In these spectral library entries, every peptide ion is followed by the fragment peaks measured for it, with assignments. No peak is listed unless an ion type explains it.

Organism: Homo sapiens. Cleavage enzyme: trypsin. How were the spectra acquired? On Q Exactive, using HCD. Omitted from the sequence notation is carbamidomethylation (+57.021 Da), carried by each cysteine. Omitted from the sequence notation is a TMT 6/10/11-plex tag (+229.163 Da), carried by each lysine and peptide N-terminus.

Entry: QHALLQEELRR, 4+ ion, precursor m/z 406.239
358.229/999 = b1
230.170/850 = whole tag
175.119/692 = y1
248.147/645 = b2^2+
495.288/510 = b2
472.270/403 = y7^2+
330.234/400 = a1
528.811/371 = y8^2+
283.666/308 = b3^2+
564.330/307 = y9^2+
388.240/283 = b5-17^2+
566.325/193 = b3
685.364/172 = y5-17
340.208/170 = b4^2+
467.292/147 = a2
415.727/144 = y6^2+
158.092/141 = y1-17
Assignment confidence: near certain

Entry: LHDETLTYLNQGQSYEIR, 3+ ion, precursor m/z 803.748
511.279/999 = b7-18^2+
404.213/695 = b5-18^2+
413.218/671 = b5^2+
852.421/463 = y7
1094.521/452 = y9
362.695/394 = b4^2+
136.076/368 = imm(Y)
298.174/328 = b3^2+
1021.552/321 = b7-18
825.431/316 = b5
288.203/304 = y2
230.170/286 = whole tag
724.383/274 = b4
595.340/264 = b3
175.119/204 = y1
1207.607/193 = y10
480.313/165 = b2
343.254/162 = b1
980.476/160 = y8
938.511/153 = b6
667.342/140 = y5
1077.494/129 = y9-17
240.660/114 = b2^2+
1370.673/112 = y11
1039.562/111 = b7
963.452/103 = y8-17
807.420/101 = b5-18
1190.581/93 = y10-17
469.760/82 = b6^2+
Assignment confidence: near certain

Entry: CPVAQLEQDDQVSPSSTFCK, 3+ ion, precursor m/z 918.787
785.418/999 = b5
1055.540/797 = y7
1142.570/681 = y8
586.322/542 = b3
536.307/533 = y2
1027.544/421 = b7
898.502/421 = b6
230.170/418 = whole tag
390.201/418 = b1
657.359/400 = b4
376.276/369 = y1
683.376/300 = y3
871.455/250 = y5
784.422/231 = y4
1385.660/182 = b10
528.274/176 = y7^2+
958.482/173 = y6
558.326/164 = a3
244.093/128 = QD internal
359.119/126 = QDD internal
1241.634/121 = y9
157.097/110 = SP-28 internal
1270.630/108 = b9
1155.602/102 = b8
185.092/98 = SP internal
757.424/97 = a5
362.206/95 = a1
Assignment confidence: near certain

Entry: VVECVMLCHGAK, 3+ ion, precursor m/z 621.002
230.170/999 = whole tag
376.276/847 = y1
504.334/718 = y3
133.043/532 = imm(C(cam))
816.449/494 = b5
717.380/425 = b4
947.488/335 = b6
641.394/272 = y4
447.312/217 = y2
557.351/209 = b3
321.201/185 = y4^2+
801.425/158 = y5
430.286/130 = y2-17
428.307/130 = b2
329.238/123 = b1
897.486/109 = y6-17
1060.579/104 = b7
689.385/92 = a4
788.452/90 = a5
487.306/83 = y3-17
Assignment confidence: near certain

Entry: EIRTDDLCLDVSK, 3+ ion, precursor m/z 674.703
480.253/999 = b6^2+
730.866/774 = b10^2+
463.308/714 = y2
230.170/617 = whole tag
562.376/536 = y3
422.740/489 = b5^2+
677.403/435 = y4
376.275/332 = y1
942.474/280 = b6-17
616.811/241 = b8^2+
790.487/228 = y5
959.499/209 = b6
1063.601/196 = y7
359.212/184 = b1
1460.724/162 = b10
389.148/118 = DLC internal
1055.553/112 = b7-17
133.043/100 = imm(C(cam))
832.449/100 = y12^2+
950.518/92 = y6
611.372/89 = b3-17
472.297/88 = b2
844.470/85 = b5
1178.630/79 = y8
536.795/76 = b7^2+
331.217/75 = a1
314.702/67 = b3^2+
827.445/65 = b5-17
Assignment confidence: near certain

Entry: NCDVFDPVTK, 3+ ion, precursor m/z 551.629
619.271/999 = b3
477.324/924 = y2
120.081/518 = imm(F)
376.276/464 = y1
230.170/426 = whole tag
718.339/360 = b4
980.434/332 = b6
673.445/323 = y4
169.134/247 = PV-28 internal
576.393/234 = y3
263.103/120 = FD internal
344.213/92 = b1
197.129/85 = PV internal
504.244/82 = b2
337.226/61 = y4^2+
690.342/57 = a4
865.411/55 = b5
213.087/54 = DP internal
476.248/53 = a2
328.221/44 = y4-18^2+
185.092/43 = DP-28 internal
459.313/35 = y2-18
Assignment confidence: near certain